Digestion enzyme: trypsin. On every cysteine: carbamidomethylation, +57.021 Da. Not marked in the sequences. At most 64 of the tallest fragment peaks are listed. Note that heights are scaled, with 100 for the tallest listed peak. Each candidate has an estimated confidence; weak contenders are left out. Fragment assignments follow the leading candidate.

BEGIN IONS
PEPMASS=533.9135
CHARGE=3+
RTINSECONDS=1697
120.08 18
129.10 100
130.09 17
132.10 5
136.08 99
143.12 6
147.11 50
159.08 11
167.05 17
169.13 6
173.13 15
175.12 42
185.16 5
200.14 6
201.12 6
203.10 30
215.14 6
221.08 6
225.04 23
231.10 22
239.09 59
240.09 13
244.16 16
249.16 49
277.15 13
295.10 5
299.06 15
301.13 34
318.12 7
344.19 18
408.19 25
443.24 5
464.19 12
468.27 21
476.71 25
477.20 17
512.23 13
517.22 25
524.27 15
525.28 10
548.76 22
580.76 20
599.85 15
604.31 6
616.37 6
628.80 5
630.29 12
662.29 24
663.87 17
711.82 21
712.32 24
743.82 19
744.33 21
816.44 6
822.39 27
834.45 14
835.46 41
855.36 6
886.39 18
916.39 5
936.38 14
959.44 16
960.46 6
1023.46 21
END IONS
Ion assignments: 147.11 [y1], 408.19 [y4], 886.39 [y8], 1023.46 [y9], 512.23 [y9(2+)], 580.76 [y10(2+)], 662.29 [y11(2+)], 743.82 [y12(2+)], 277.15 [b2], 916.39 [b7], 129.10 [y1-H2O], 130.09 [y1-NH3], 344.19 [y4-CH4SO], 822.39 [y8-CH4SO], 959.44 [y9-CH4SO], 548.76 [y10-CH4SO(2+)], 630.29 [y11-CH4SO(2+)], 711.82 [y12-CH4SO(2+)], 249.16 [a2], 464.19 [int. YYH], 136.08 [immonium Y], 712.32 [y12-CH4SO(2+) 13C]
Likeliest peptide: IYYHHSDYIGGM[+15.9949]K 0.99
Formula: C73H102N18O21S
Calculated mass: 1598.7188 Da
Explained intensity: 49%